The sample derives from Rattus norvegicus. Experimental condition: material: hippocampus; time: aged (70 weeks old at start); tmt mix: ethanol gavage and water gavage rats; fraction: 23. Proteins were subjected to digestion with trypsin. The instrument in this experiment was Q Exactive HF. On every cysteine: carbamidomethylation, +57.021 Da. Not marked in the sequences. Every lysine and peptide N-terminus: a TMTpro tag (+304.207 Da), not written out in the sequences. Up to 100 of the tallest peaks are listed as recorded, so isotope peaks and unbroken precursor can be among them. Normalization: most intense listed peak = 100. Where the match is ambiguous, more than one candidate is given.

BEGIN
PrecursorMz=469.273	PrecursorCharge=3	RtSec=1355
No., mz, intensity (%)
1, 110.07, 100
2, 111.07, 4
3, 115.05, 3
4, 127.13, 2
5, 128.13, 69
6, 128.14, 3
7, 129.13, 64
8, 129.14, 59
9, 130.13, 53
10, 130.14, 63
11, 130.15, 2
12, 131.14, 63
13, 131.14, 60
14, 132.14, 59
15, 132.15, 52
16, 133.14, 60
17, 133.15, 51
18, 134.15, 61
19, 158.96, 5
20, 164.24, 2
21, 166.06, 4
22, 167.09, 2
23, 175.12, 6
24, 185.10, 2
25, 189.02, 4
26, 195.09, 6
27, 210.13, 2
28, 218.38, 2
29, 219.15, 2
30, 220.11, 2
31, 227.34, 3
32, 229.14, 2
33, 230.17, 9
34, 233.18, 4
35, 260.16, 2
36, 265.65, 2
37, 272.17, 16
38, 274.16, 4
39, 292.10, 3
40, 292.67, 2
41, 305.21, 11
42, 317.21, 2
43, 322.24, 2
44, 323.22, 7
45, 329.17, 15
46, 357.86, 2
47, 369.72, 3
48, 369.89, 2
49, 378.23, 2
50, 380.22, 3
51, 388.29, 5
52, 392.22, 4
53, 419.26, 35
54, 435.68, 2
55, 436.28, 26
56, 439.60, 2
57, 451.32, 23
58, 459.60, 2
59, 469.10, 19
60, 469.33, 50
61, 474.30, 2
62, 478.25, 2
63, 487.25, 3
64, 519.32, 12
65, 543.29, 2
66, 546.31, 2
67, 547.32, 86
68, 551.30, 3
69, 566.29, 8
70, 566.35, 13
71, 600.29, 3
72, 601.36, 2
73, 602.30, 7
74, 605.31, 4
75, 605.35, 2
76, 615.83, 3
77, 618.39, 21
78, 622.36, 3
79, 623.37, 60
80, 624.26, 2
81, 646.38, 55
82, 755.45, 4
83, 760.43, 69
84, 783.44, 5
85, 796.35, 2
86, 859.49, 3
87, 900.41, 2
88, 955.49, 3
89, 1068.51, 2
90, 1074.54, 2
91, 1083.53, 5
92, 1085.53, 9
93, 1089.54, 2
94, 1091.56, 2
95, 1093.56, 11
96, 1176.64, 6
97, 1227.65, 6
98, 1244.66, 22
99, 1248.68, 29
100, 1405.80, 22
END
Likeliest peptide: NQVHGDK
Assignment confidence: 99%
Mods: only the fixed ones
Chemical formula: C48[13C]14H102N14[15N]4O18
Calculated mass: 1404.7971 Da
Matched intensity: 77%
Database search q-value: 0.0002
Protein match: Guanine nucleotide-binding protein subunit alpha-13 (Gna13, Q6Q7Y5)
Protein positions: 115-121
Assigned peaks: 110.07 Imm-H, 111.07 Imm-H 13C, 127.13 reporter, 128.13 reporter, 128.14 reporter, 129.13 reporter, 129.14 reporter, 130.13 reporter, 130.14 reporter, 130.15 reporter, 131.14 reporter, 131.14 reporter, 132.14 reporter, 132.15 reporter, 133.14 reporter, 133.15 reporter, 134.15 reporter, 167.09 internal HG-28, 195.09 internal HG, 305.21 whole tag, 392.22 b4^2, 419.26 b1, 451.32 y1, 478.25 b6^2, 519.32 a2, 547.32 b2, 566.35 y2, 605.35 y3-18, 618.39 a3, 623.37 y3, 646.38 b3, 755.45 a4, 760.43 y4, 783.44 b4, 859.49 y5, 955.49 b6, 1405.80 precursor